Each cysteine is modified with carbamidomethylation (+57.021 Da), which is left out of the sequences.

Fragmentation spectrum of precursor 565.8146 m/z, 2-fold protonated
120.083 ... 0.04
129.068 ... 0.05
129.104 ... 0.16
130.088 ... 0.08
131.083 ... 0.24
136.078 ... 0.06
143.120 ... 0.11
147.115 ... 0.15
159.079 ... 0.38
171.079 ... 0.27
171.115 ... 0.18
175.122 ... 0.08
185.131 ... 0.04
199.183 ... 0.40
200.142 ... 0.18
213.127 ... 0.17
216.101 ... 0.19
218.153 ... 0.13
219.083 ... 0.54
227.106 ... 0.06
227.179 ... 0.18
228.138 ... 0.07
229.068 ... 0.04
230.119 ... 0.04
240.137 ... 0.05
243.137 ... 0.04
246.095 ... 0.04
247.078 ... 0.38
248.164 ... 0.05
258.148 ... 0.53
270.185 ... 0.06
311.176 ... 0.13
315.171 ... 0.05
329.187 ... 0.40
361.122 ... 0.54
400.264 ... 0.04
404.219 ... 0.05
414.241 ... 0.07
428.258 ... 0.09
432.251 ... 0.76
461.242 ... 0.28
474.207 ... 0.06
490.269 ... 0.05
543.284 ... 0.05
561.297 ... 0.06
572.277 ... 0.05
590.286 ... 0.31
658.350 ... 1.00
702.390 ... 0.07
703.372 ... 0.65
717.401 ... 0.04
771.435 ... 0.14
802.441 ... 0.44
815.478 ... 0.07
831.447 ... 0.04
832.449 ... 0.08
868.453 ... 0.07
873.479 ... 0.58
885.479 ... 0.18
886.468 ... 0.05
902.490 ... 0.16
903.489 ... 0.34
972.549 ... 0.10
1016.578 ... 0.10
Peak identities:
m/z 147.115: y1+
m/z 218.153: y2+
m/z 404.219: y4+
m/z 461.242: y5+
m/z 590.286: y6+
m/z 703.372: y7+
m/z 802.441: y8+
m/z 873.479: y9+
m/z 972.549: y10+
m/z 159.079: b2+
m/z 258.148: b3+
m/z 329.187: b4+
m/z 428.258: b5+
m/z 129.104: y1-H2O+
m/z 130.088: y1-NH3+
m/z 200.142: y2-H2O+
m/z 572.277: y6-H2O+
m/z 240.137: b3-H2O+
m/z 311.176: b4-H2O+
m/z 131.083: a2+
m/z 400.264: a5+
m/z 270.185: internal VAV
ID: SAVAVLEGGEAK - 99%
Calculated monoisotopic mass: 1129.5979 Da
Cleavages seen: 9 of 11
Measured neutral mass: 1129.615 Da

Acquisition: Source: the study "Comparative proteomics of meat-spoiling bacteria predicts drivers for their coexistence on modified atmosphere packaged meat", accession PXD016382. Sample details: material: bacterial cells; medium: meat simulation medium; time: exponential growth phase. The digesting enzyme was trypsin. Measured on Q Exactive HF-X (HCD).